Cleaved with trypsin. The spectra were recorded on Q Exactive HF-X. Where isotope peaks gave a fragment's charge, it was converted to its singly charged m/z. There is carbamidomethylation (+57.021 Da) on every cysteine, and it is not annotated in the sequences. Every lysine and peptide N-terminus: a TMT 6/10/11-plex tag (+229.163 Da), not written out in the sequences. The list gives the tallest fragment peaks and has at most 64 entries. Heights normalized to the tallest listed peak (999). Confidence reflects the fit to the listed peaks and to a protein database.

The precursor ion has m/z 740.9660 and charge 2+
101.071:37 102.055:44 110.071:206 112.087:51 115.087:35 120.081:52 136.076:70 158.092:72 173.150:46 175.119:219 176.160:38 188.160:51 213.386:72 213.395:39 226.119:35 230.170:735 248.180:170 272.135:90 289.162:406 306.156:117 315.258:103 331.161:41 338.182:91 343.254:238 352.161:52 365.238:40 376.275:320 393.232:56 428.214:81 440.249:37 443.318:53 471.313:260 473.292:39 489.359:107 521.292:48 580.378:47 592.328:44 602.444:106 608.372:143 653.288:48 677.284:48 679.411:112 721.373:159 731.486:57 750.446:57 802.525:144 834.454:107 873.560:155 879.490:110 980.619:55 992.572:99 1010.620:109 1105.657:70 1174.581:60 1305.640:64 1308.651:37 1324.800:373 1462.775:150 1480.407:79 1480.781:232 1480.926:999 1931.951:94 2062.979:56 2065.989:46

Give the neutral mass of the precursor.
The value is 1479.917 Da, the product of (m/z − 1.00728) and 2.

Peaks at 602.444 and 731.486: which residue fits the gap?
Measured gap 129.042 versus residue mass 129.043: a match to glutamate (E).

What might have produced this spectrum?
LQHAAELIK, probability 0.99

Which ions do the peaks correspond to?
{"immonium Q": 101.071, "immonium E": 102.055, "immonium H": 110.071, "whole tag": 230.170, "a1": 315.258, "b1": 343.254, "y1": 376.275, "b6++": 440.249, "a2": 443.318, "b2": 471.313, "y2": 489.359, "a3": 580.378, "y3": 602.444, "b3": 608.372, "b4": 679.411, "y4": 731.486, "b5": 750.446, "y5": 802.525, "y6": 873.560, "b6": 879.490, "b7": 992.572, "y7": 1010.620, "b8": 1105.657, "parent": 1480.926}

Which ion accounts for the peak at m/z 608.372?
m/z 608.372 represents b3, namely the first 3 residues (LQH), charge 1+.

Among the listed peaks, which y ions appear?
y1, y2, y3, y4, y5, y6 and y7.